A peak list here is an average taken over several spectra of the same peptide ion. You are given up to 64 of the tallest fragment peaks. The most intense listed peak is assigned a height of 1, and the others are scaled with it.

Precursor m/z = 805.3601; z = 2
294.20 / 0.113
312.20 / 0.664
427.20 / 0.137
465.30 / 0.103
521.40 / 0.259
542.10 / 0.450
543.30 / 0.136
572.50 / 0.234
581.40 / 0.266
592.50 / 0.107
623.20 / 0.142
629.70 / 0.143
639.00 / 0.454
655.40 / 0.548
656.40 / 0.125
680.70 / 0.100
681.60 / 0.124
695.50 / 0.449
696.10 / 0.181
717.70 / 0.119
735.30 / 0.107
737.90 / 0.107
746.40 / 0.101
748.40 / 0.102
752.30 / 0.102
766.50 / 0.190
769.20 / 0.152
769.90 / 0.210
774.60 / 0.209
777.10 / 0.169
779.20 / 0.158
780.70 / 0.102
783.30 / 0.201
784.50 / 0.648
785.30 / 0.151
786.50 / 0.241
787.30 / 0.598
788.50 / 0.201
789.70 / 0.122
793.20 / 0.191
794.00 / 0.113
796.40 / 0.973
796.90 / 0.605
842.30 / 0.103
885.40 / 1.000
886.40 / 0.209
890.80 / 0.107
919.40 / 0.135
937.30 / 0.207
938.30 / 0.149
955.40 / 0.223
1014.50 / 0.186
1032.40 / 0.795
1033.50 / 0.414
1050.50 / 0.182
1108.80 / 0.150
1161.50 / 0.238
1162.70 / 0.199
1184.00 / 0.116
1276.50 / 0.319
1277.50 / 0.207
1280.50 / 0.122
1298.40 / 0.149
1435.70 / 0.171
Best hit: GYIDEFTEIDDHR (confidence 99%)
Modifications: none
Chemical formula: C70H100N18O26
Calculated mass: 1608.7056 Da
Cleavages seen: 12 of 12
Marked peaks:
294.20 / 0.113 <y_2-H2O>
312.20 / 0.664 <y_2>
427.20 / 0.137 <y_3>
465.30 / 0.103 <?>
521.40 / 0.259 <?>
542.10 / 0.450 <y_4>
543.30 / 0.136 <?>
572.50 / 0.234 <?>
581.40 / 0.266 <y_9++>
592.50 / 0.107 <?>
623.20 / 0.142 <?>
629.70 / 0.143 <?>
639.00 / 0.454 <y_10++>
655.40 / 0.548 <y_5>
656.40 / 0.125 <y_5 iso1>
680.70 / 0.100 <?>
681.60 / 0.124 <?>
695.50 / 0.449 <y_11++>
696.10 / 0.181 <?>
717.70 / 0.119 <?>
735.30 / 0.107 <?>
737.90 / 0.107 <?>
746.40 / 0.101 <?>
748.40 / 0.102 <?>
752.30 / 0.102 <?>
766.50 / 0.190 <?>
769.20 / 0.152 <?>
769.90 / 0.210 <?>
774.60 / 0.209 <?>
777.10 / 0.169 <y_12++>
779.20 / 0.158 <?>
780.70 / 0.102 <?>
783.30 / 0.201 <?>
784.50 / 0.648 <y_6>
785.30 / 0.151 <?>
786.50 / 0.241 <?>
787.30 / 0.598 <?>
788.50 / 0.201 <?>
789.70 / 0.122 <?>
793.20 / 0.191 <?>
794.00 / 0.113 <?>
796.40 / 0.973 <parent-H2O++>
796.90 / 0.605 <?>
842.30 / 0.103 <?>
885.40 / 1.000 <y_7>
886.40 / 0.209 <y_7 iso1>
890.80 / 0.107 <?>
919.40 / 0.135 <?>
937.30 / 0.207 <b_8-H2O>
938.30 / 0.149 <b_8-H2O iso1>
955.40 / 0.223 <b_8>
1014.50 / 0.186 <y_8-H2O>
1032.40 / 0.795 <y_8>
1033.50 / 0.414 <y_8 iso1>
1050.50 / 0.182 <b_9-H2O>
1108.80 / 0.150 <?>
1161.50 / 0.238 <y_9>
1162.70 / 0.199 <y_9 iso1>
1184.00 / 0.116 <?>
1276.50 / 0.319 <y_10>
1277.50 / 0.207 <y_10 iso1>
1280.50 / 0.122 <b_11-H2O>
1298.40 / 0.149 <b_11>
1435.70 / 0.171 <b_12>

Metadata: Organism: Schizosaccharomyces pombe. Precursor fragmentation: CID. Fragment tolerance: 0.5 m/z.